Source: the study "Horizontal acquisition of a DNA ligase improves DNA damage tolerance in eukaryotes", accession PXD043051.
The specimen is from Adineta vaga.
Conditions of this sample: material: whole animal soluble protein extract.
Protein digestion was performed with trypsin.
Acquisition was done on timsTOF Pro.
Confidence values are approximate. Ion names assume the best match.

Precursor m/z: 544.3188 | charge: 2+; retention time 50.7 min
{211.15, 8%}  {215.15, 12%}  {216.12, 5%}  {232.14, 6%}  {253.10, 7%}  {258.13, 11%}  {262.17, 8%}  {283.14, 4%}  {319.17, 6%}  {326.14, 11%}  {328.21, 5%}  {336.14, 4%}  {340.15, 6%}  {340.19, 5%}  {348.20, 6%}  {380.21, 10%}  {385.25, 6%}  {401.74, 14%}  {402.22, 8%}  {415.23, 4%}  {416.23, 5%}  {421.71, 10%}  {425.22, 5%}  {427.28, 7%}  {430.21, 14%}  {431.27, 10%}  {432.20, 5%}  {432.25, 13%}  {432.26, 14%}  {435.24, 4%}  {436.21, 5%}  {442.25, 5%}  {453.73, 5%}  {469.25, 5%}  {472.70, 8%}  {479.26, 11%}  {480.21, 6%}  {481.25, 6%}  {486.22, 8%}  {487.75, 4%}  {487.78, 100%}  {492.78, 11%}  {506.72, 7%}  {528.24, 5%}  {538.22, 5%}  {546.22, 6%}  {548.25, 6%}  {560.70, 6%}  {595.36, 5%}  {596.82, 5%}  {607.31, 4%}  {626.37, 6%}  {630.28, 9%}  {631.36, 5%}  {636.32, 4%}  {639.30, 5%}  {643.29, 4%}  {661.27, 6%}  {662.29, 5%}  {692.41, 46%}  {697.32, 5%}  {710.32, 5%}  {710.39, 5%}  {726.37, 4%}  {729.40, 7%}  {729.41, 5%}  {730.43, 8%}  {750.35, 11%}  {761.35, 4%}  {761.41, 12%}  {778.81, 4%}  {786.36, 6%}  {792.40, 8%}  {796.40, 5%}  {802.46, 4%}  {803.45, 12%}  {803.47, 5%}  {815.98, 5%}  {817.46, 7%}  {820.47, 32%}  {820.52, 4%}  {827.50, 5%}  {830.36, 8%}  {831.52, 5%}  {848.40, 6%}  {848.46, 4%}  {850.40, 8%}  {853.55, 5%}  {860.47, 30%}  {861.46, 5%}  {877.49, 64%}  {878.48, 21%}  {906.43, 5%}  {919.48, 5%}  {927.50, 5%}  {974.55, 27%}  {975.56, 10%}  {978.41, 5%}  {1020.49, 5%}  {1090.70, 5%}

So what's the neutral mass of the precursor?
M = (m/z − 1.00728) × 2 = 1086.623 Da.

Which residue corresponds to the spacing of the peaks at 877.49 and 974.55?
The distance between the peaks is 97.06, which fits the residue mass of proline (P), 97.05.

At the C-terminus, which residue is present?
That is arginine (R).

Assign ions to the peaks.
y2 232.14 | y3 319.17 | y4 432.26 | y6 692.41 | y7 820.47 | y8 877.49 | y9 974.55 | y9++ 487.78 | b2 211.15 | y4-NH3 415.23 | y7-H2O 802.46 | y7-NH3 803.45 | y7-H2O++ 401.74 | y7-NH3++ 402.22 | y8-NH3 860.47 | y9-NH3++ 479.26 | int. PGQ 283.14 | int. PGQF 430.21

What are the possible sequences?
{"IPGQFILSGR": "99%"}

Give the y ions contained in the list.
y2, y3, y4, y6, y7, y8 and y9.

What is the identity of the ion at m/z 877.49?
What appears at m/z 877.49 is y8, namely the last 8 residues (GQFILSGR), charge 1+.

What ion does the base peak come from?
m/z 487.78 is identified as y9++, representing the last 9 residues (PGQFILSGR), charge 2+.

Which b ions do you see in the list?
b2.